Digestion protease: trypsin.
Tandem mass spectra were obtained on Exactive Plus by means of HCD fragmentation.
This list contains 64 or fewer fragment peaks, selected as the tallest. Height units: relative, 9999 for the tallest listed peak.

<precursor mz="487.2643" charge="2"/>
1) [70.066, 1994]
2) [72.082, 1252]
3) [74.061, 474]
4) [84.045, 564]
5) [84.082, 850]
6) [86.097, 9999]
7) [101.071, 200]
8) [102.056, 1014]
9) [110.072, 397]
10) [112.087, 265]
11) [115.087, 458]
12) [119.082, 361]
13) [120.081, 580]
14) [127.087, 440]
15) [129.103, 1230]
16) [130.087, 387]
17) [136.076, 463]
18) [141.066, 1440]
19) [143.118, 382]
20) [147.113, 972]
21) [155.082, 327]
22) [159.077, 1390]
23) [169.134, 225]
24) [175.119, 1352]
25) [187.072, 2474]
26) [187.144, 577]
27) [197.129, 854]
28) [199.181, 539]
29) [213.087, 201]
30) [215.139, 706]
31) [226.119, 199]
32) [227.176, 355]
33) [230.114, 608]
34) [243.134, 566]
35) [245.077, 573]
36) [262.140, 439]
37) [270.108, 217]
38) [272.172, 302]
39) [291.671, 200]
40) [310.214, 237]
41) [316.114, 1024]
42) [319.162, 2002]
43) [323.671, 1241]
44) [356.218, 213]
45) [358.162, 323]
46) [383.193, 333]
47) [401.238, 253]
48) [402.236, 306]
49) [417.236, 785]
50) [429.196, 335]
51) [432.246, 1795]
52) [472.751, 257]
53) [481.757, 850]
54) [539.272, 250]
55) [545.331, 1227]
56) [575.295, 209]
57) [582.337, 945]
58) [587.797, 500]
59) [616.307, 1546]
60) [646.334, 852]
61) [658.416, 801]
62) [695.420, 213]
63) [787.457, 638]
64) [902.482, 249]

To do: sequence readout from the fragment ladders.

At charge 2+, a precursor m/z of 487.2643 gives a neutral mass of 972.514 Da.

y ladder, read from the C-terminal end, beginning with water plus a proton (19.018):
y1 147.113: +128.095 = K
y2 262.140: +115.027 = D
y3 319.162: +57.022 = G
y4 432.246: +113.084 = L/I
y5 545.331: +113.085 = L/I
y6 658.416: +113.085 = L/I
y7 787.457: +129.041 = E
y8 902.482: +115.025 = D
From the last y ion to the intact peptide (MH+): 71.04 = A

With a proton (1.007) as the starting point, the b ladder from the N-terminus reads:
b? 187.072: +186.065 = possibly W, or A + D, or E + G (order not shown)
b? 316.114: +129.042 = E
b? 429.196: +113.082 = L/I

The spectrum is assigned to ADELIIGDK, calculated mass 972.513 Da. Caveat: nothing in these steps tells L from I.

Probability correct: 99%
Annotation:
y1+	147.113
y2+	262.140
y3+	319.162
y4+	432.246
y5+	545.331
y6+	658.416
y7+	787.457
y8+	902.482
b2+	187.072
b3+	316.114
b4+	429.196
y1-H2O+	129.103
y1-NH3+	130.087
a2+	159.077
int. LI-CO	199.181
int. EL-CO	215.139
int. LI	227.176
int. EL	243.134
int. DE	245.077
int. ELI	356.218
int. DEL	358.162
E-H2O immonium	84.045
K-NH3 immonium	84.082
L/I immonium	86.097
E immonium	102.056